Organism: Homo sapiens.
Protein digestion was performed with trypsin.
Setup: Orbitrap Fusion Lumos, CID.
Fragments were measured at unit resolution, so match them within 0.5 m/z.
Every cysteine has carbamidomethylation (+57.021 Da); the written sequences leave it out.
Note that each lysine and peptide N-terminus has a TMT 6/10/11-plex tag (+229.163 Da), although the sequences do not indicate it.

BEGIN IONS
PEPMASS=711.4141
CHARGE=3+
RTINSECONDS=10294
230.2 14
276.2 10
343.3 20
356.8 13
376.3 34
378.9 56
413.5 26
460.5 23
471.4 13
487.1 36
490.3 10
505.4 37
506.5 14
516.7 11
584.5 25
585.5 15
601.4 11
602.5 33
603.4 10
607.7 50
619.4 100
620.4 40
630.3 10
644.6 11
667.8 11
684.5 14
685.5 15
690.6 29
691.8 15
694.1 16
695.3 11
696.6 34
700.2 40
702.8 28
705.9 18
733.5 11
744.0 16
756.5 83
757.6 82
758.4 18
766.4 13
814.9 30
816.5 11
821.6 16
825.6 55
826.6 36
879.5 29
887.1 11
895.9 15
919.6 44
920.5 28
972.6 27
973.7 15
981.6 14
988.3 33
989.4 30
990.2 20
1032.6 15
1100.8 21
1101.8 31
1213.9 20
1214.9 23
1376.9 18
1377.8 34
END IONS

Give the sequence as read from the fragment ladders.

With m/z 711.4141 and charge 3+, the precursor has a neutral mass of 2131.220 Da.

Take water plus a proton (19.018) as the start and read the y series from the C-terminus:
y1 376.3: +357.3 = K(+229.16)
y2 505.4: +129.1 = E
y3 619.4: +114.0 = N
y4 756.5: +137.1 = H
y5 919.6: +163.1 = Y
y6 1032.6: +113.0 = L/I
From the final y ion to the full peptide (MH+): 1099.6 = a gap, not read here

b-ion series, N-terminus onward, starting at 1.007 (a proton):
b1 343.3: +342.3 = L/I with the terminal +229.16
b2 471.4: +128.1 = Q
b3 584.5: +113.1 = L/I
b5 825.6: +241.1 = a gap consistent with L/I + Q
b6 972.6: +147.0 = F
b7 1100.8: +128.2 = Q
b8 1213.9: +113.1 = L/I
b9 1376.9: +163.0 = Y

The steps fix LQL(241.1 Da)FQLYHNEK, where a mass stands for residues that they leave open. Read L as L or I.

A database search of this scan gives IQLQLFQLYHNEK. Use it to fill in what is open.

241.1: QL, 241.143 by calculation
Peptide mass: 2131.220 Da (calculated).

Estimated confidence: very high
Annotation: y1+ at 376.3, y2+ at 505.4, y3+ at 619.4, y4+ at 756.5, y4++ at 378.9, y5+ at 919.6, y5++ at 460.5, y6+ at 1032.6, y12++ at 895.9, b1+ at 343.3, b2+ at 471.4, b3+ at 584.5, b5+ at 825.6, b6+ at 972.6, b6++ at 487.1, b7+ at 1100.8, b8+ at 1213.9, b8++ at 607.7, b9+ at 1376.9, b11++ at 814.9, y3-H2O+ at 601.4, a4+ at 684.5, y2+ 13C at 506.5, y3+ 13C at 620.4, b5+ 13C at 826.6, y5+ 13C at 920.5, b6+ 13C at 973.7